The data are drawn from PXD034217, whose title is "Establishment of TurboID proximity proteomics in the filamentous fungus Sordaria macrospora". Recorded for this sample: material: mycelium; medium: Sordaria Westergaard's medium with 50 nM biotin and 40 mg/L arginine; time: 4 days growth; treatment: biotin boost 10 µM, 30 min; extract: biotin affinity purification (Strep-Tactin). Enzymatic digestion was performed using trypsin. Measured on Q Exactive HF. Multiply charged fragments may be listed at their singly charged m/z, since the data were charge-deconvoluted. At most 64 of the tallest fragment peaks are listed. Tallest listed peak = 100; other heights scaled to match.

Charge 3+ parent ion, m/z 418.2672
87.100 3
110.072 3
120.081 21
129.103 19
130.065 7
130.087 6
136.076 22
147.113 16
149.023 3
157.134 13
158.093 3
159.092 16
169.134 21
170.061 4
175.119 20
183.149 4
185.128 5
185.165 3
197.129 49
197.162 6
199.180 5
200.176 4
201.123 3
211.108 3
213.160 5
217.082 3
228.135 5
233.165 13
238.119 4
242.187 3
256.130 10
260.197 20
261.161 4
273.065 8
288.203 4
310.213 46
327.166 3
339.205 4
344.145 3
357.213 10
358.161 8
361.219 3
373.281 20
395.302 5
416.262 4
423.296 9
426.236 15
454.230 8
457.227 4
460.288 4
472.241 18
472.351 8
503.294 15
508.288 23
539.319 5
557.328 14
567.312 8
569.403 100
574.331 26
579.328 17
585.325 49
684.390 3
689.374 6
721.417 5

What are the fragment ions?
569.403: y5; 585.325: b5; 310.213: int. LVP; 260.197: y2; 373.281: y3; 129.103: y1-H2O; 472.241: b4; 147.113: y1; 557.328: a5; 357.213: b3; 423.296: int. PVIL; 472.351: y4; 567.312: b5-H2O; 454.230: b4-H2O; 358.161: int. EDL; 130.087: y1-NH3; 200.176: a2; 457.227: int. VEDL; 339.205: b3-H2O; 344.145: int. VED; 684.390: b6; 242.187: y2-H2O

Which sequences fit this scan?
#1 KVEDLVPVILK - confident

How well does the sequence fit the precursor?
m/z (calc) = 418.2674; error = -0.4 ppm.